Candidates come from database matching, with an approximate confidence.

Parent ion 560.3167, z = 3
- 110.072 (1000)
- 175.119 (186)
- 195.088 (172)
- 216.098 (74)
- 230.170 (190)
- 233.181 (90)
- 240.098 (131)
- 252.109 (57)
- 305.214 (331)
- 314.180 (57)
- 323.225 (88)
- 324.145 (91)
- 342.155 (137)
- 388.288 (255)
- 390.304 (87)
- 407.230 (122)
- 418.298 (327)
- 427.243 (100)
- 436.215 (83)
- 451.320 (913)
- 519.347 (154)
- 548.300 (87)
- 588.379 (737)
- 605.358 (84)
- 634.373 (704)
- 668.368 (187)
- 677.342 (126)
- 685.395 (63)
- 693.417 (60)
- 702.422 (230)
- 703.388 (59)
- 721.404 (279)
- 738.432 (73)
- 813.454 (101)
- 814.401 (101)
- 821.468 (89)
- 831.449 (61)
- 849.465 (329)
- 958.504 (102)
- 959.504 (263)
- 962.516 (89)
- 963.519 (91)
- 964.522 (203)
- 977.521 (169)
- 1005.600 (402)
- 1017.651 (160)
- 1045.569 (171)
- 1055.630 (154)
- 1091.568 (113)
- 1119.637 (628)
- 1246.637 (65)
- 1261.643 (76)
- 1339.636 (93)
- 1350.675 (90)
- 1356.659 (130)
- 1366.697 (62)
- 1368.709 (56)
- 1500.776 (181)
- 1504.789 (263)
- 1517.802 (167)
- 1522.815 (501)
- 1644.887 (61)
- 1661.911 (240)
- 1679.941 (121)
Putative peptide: (tmtpro)-LTDSQQNHK(tmtpro) [99%]
Mods: a TMTpro tag on the N-terminus and a TMTpro tag on K9 | Molecular formula: C59[13C]14H121N17[15N]4O23 | Calculated monoisotopic mass: 1677.9295 Da | Precursor error: -0.7 ppm | Intensity explained: 51% | Bonds covered: 8 of 8 | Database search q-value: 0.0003 | Protein: Apolipoprotein B-100 (APOB, A0A9F3QUS3) | Protein positions: 316-324 | Measured neutral mass: 1677.928 Da | Residues the ladder does not order: none
Interpreted peaks: 110.072: imm(H) | 216.098: internal SQ | 252.109: internal NH | 305.214: tag ion | 390.304: a1 | 407.230: y4-NH3^2+ | 418.298: b1 | 451.320: y1 | 519.347: b2 | 588.379: y2 | 634.373: b3 | 685.395: y3-NH3 | 702.422: y3 | 703.388: b4-H2O | 721.404: b4 | 813.454: y4-NH3 | 821.468: a5 | 831.449: b5-H2O | 849.465: b5 | 959.504: b6-H2O | 977.521: b6 | 1045.569: y6 | 1091.568: b7 | 1261.643: y8

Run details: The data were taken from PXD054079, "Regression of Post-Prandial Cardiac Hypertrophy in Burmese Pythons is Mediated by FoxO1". The sample comes from Python bivittatus. Digestion protease: trypsin. Source instrument: Q Exactive HF-X. Fragment m/z values are singly charged equivalents where a charge could be assigned, and as recorded otherwise.